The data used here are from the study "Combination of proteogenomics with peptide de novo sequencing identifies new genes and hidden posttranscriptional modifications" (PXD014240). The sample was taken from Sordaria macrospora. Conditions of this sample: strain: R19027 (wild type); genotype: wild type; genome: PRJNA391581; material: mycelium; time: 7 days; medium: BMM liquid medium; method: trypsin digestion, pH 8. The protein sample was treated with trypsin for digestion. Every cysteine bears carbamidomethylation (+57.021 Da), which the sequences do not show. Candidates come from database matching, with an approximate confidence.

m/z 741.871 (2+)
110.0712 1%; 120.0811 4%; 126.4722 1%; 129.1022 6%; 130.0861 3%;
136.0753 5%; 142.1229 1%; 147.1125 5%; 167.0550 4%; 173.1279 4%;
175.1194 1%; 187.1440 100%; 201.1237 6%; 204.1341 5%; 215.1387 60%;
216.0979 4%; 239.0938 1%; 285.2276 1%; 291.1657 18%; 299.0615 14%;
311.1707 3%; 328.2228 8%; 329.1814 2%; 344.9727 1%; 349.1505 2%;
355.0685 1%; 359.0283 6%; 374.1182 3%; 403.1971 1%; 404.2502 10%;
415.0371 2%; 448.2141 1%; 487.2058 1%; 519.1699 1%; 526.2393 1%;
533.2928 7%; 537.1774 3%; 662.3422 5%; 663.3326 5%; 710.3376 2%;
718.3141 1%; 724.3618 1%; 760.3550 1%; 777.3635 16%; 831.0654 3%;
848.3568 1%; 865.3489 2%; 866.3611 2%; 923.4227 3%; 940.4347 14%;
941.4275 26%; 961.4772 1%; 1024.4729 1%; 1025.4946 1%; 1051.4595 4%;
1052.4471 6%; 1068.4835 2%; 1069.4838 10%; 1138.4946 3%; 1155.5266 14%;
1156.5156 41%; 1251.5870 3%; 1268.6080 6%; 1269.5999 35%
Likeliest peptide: TILSQYDEEISGK
How sure: 99%
PTMs: none | Molecular formula: C64H103N15O25 | Intensity explained: 62% | Bonds covered: 11 of 12 | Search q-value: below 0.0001 | From protein: SART-1 protein (SMACR_06216, A0A8S8ZSS8) | Precursor neutral mass: 1481.727 Da | Stretches of unproven order: T1-I2
Peak annotations: [(187.1440, "a2"), (215.1387, "b2"), (291.1657, "y3"), (777.3635, "y7"), (1155.5266, "y10"), (940.4347, "y8"), (404.2502, "y4"), (328.2228, "b3"), (533.2928, "y5"), (1268.6080, "y11"), (129.1022, "y1-18"), (201.1237, "int(LS)"), (662.3422, "y6"), (136.0753, "immonium Y"), (204.1341, "y2"), (147.1125, "y1"), (1051.4595, "y9-17"), (216.0979, "int(SQ)"), (173.1279, "int(LS-28)"), (1138.4946, "y10-17"), (374.1182, "int(DEE)"), (311.1707, "int(LSQ-18)"), (130.0861, "y1-17"), (329.1814, "int(LSQ)"), (1068.4835, "y9"), (487.2058, "int(DEEI)")]